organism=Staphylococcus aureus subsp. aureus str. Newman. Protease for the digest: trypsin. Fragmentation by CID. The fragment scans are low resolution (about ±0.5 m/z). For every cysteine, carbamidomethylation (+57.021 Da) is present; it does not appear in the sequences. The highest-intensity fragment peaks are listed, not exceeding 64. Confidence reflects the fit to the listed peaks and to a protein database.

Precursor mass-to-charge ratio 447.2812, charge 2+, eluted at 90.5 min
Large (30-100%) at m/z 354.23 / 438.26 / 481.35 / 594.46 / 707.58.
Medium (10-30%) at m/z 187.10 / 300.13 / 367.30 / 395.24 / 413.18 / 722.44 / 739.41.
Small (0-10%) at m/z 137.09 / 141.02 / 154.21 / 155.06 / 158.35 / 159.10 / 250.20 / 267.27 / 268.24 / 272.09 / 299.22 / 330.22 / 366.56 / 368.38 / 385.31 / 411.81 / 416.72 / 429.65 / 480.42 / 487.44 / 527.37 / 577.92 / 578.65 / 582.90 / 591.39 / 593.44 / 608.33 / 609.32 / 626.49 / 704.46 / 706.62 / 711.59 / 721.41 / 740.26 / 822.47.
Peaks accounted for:
* 155.06 = y1+
* 159.10 = a2+
* 187.10 = b2+
* 268.24 = y2+
* 272.09 = a3+
* 300.13 = b3+
* 354.23 = y6++
* 367.30 = y3+
* 368.38 = y3+ isotope
* 385.31 = a4+
* 395.24 = b4-H2O+
* 411.81 = y7++
* 413.18 = b4+
* 438.26 = prec-H2O++
* 481.35 = y4+
* 594.46 = y5+
* 609.32 = b6-NH3+
* 626.49 = b6+
* 707.58 = y6+
* 721.41 = b7-H2O+
* 722.44 = b7-NH3+
* 739.41 = b7+
* 740.26 = b7+ isotope
* 822.47 = y7+
First choice: ADLLNVLK[Label:13C(6)15N(2)]
Confidence: 0.99
Elemental formula: C34[13C]6H72N8[15N]2O12
Calculated monoisotopic mass: 892.5473 Da
Mass error: +0.6 ppm
Cleavages seen: 7 of 7
Protein's organism: Staphylococcus aureus
Order taken from the database: none